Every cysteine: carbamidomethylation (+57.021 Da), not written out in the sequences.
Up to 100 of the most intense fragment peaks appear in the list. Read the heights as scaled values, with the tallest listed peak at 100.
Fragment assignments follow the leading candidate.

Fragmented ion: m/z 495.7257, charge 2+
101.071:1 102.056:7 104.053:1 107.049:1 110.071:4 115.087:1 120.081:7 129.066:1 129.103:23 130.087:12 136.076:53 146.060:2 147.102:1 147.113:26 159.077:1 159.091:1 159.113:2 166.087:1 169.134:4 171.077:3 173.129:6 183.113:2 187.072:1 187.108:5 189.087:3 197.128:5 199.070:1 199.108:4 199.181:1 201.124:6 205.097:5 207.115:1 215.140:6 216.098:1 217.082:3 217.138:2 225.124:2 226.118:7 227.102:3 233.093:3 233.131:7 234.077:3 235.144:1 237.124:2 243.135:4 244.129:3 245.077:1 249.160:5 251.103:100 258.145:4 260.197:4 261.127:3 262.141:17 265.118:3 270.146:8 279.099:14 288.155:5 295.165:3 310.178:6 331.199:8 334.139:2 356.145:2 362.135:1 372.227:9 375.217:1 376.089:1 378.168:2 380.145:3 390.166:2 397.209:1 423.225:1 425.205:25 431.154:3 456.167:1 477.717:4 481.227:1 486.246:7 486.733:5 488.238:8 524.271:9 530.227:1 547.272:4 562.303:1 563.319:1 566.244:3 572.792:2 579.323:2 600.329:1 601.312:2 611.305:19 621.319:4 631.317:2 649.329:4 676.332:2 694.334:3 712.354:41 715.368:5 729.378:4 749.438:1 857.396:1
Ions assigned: 129.103 y1-18, 130.087 y1-17, 136.076 imm(Y), 147.113 y1, 159.113 int SV-28, 171.077 int TS-18, 187.108 int SV, 189.087 int TS, 237.124 int YT-28, 244.129 y2-18, 251.103 a2, 262.141 y2, 265.118 int YT, 270.146 int TSV-18, 279.099 b2, 288.155 int TSV, 362.135 b3-18, 378.168 int VYD, 380.145 b3, 425.205 y3, 524.271 y4, 566.244 b5, 611.305 y5, 712.354 y6
Proposed peptides: {"N(+0.98)YTSVYDK": "99%"}
PTMs: deamidation on N1 | Monoisotopic mass: 989.4342 Da | Precursor mass error: +2.7 ppm | Explained intensity: 62% | Cleavages seen: 6 of 7 | Taxon: Homo sapiens | Observed mass: 989.437 Da

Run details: The sample was sourced from Homo sapiens. The sample: material: colorectal tissue, microdissected cells (FFPE); clinical group: adenoma. Digestion protease: trypsin. The peptide ions were fragmented by HCD.